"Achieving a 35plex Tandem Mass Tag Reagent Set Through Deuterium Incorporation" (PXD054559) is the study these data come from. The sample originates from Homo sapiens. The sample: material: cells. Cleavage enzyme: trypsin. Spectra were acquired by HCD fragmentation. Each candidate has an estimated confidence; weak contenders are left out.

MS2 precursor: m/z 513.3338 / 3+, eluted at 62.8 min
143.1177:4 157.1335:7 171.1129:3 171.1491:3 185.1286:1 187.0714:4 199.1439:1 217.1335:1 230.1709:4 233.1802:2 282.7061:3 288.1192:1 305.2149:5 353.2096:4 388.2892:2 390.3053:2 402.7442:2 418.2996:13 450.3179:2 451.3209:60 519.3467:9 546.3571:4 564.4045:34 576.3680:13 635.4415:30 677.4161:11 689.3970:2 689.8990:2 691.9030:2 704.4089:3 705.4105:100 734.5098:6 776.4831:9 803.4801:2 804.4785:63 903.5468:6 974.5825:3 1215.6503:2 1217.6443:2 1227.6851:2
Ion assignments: 143.12 [int. VA-CO] | 157.13 [int. AL-CO] | 171.11 [int. VA] | 171.15 [int. VV-CO] | 185.13 [int. AL] | 187.07 [int. GE] | 199.14 [int. VV] | 282.71 [y2++] | 288.12 [int. TGE] | 305.21 [cleaved tag] | 390.31 [a1] | 418.30 [b1] | 451.32 [y1] | 519.35 [b2] | 564.40 [y2] | 576.37 [b3] | 635.44 [y3] | 677.42 [a4] | 705.41 [b4] | 734.51 [y4] | 776.48 [a5] | 804.48 [b5] | 903.55 [b6] | 974.58 [b7]
Plausible peptides:
1. (tmtpro)-LTGEVVALK(tmtpro)	99%
Modified residues: a TMTpro tag on the N-terminus and a TMTpro tag on K9; Chemical formula: C58[13C]14H126N12[15N]4O19; Monoisotopic mass: 1536.9736 Da; Backbone bonds with an ion: 8 of 8; Observed mass: 1536.980 Da; Order taken from the database: none